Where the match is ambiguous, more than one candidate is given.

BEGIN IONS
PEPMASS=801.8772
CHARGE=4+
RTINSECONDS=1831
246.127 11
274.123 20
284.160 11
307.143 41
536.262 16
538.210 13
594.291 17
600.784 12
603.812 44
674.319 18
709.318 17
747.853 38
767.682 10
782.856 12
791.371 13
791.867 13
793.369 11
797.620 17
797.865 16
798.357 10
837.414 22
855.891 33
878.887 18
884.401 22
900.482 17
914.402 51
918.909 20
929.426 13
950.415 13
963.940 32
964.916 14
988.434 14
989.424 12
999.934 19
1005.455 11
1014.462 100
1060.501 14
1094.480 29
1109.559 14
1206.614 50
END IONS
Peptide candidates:
* KINHC[Carbamidomethyl]RFDEFFSEGC[Carbamidomethyl]APGSKKDSSLC[Carbamidomethyl]K (probable, 90%)
Modifications: carbamidomethylation on C5, carbamidomethylation on C15 and carbamidomethylation on C26; Monoisotopic mass: 3203.4587 Da; Error: +6.6 ppm; Share of listed intensity explained: 57%; Taxon: Homo sapiens; Neutral mass: 3203.480 Da
Identified fragments:
ion	m/z
y2	307.143
y5	594.291
y6	709.318
y7	837.414
y10	1109.559
y11	1206.614
y11++	603.812
y17++	929.426
y24+++	950.415
y25+++	988.434
b8++	536.262
b9++	600.784
b10++	674.319
b11++	747.853
b12++	791.371
b13++	855.891
b14++	884.401
b16++	999.934
b12-NH3++	782.856
parent-NH3++++	797.620
internal LC[Carbamidomethyl]-CO	246.127
internal LC[Carbamidomethyl]	274.123
b12++ 13C	791.867
parent-NH3++++ 13C	797.865

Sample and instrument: The sample under study is from Homo sapiens. Sample conditions: strain: primary adipose-derived stem cells; medium: StemPro E8 serum- and albumin-free medium; time: 24 h preconditioning; method: nanoUPLC C18 reversed phase, Q Exactive Plus, positive mode, label-free. For these spectra the fragmentation method was HCD.